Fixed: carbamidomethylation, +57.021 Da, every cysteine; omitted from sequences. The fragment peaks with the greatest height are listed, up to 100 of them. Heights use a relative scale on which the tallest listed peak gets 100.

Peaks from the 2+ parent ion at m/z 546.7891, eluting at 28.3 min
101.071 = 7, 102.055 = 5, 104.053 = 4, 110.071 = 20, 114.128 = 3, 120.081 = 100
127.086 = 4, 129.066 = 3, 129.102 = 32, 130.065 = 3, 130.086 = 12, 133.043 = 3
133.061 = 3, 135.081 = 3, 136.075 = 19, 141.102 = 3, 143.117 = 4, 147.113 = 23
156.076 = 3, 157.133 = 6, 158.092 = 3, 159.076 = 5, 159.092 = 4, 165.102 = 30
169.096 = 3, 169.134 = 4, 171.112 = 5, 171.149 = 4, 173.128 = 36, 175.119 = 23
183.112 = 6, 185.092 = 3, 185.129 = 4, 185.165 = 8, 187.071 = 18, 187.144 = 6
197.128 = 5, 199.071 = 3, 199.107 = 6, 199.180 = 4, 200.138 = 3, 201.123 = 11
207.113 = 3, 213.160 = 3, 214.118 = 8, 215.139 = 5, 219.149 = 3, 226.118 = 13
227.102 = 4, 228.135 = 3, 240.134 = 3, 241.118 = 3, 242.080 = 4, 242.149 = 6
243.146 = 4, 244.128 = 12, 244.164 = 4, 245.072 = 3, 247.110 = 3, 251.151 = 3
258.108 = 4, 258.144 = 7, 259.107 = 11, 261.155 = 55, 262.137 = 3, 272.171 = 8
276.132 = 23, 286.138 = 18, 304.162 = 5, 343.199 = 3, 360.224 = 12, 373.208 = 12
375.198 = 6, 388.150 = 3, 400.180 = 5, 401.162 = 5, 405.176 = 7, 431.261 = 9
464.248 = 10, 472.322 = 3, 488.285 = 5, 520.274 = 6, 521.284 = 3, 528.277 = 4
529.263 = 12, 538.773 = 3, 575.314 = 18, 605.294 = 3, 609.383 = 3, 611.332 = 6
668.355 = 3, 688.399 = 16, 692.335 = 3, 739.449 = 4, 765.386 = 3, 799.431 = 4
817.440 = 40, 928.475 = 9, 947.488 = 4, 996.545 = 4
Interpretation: FQELSLAER [secure, 99%]
Theoretical neutral mass: 1091.5611 Da
Precursor error: +2.3 ppm
Bonds covered: 7 of 8
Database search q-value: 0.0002
Measured neutral mass: 1091.564 Da
Residues the ladder does not order: F1-Q2
Annotated peaks:
101.071	immonium Q
102.055	immonium E
120.081	immonium F
158.092	y1-NH3
175.119	y1
259.107	b2-NH3
276.132	b2
304.162	y2
375.198	y3
388.150	b3-NH3
405.176	b3
464.248	y8-H2O²⁺
488.285	y4
575.314	y5
605.294	b5
688.399	y6
799.431	y7-H2O
817.440	y7
928.475	y8-NH3

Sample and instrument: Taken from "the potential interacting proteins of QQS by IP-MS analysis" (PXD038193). Species of origin: Arabidopsis thaliana. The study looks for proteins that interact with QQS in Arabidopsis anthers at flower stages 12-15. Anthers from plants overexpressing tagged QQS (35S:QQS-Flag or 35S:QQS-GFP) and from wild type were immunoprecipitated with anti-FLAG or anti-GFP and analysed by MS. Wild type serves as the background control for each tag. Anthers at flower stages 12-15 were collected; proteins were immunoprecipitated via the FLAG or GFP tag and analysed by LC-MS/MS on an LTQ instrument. Sample details: material: anthers; time: flower stage 12-15; genotype: QQS overexpression (35S:QQS-Flag); extract: anti-FLAG immunoprecipitation. Protease: trypsin. Recorded with HCD fragmentation (instrument: LTQ).